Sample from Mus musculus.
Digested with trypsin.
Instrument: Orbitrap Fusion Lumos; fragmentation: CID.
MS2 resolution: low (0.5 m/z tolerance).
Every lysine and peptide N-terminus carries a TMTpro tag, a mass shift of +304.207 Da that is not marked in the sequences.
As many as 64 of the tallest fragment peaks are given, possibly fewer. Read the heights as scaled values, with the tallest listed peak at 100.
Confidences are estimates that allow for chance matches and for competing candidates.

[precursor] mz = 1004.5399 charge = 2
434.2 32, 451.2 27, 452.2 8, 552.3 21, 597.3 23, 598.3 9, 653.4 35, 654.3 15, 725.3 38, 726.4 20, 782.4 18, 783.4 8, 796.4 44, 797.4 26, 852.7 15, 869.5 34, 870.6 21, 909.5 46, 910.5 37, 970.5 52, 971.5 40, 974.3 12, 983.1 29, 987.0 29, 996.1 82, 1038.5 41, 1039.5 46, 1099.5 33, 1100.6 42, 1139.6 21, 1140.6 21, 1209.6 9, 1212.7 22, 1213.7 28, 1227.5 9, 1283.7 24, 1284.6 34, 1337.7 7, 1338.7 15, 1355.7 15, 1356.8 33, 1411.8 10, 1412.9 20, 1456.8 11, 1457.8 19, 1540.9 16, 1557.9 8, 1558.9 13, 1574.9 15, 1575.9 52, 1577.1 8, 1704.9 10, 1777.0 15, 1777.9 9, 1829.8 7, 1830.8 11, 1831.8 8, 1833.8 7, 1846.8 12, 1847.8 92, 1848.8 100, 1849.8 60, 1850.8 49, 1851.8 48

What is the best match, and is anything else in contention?
EYQALETSETTK, probability 99%

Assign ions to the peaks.
970.5 (y6) | 909.5 (b5) | 796.4 (b4) | 1038.5 (b6) | 971.5 (y6 13C) | 725.3 (b3) | 653.4 (y3) | 869.5 (y5) | 1099.5 (y7) | 434.2 (b1) | 451.2 (y1) | 797.4 (b4 13C) | 1283.7 (y9) | 597.3 (b2) | 1212.7 (y8) | 870.6 (y5 13C) | 552.3 (y2) | 1139.6 (b7) | 726.4 (b3 13C) | 782.4 (y4) | 654.3 (y3 13C) | 1574.9 (y11) | 1355.7 (b9) | 1456.8 (b10) | 1411.8 (y10) | 598.3 (b2 13C) | 1209.6 (b8-NH3) | 452.2 (y1 13C) | 783.4 (y4 13C) | 1337.7 (b9-H2O)

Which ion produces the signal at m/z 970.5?
The peak at m/z 970.5 is the ion y6, which here means the last 6 residues (TSETTK), charge 1+.

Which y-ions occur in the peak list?
y1, y2, y3, y4, y5, y6, y7, y8, y9, y10 and y11.

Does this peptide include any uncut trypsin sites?
None.

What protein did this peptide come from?
Asnsd1 upstream reading frame (Asdurf, A0A494BB10), residues 82 to 93.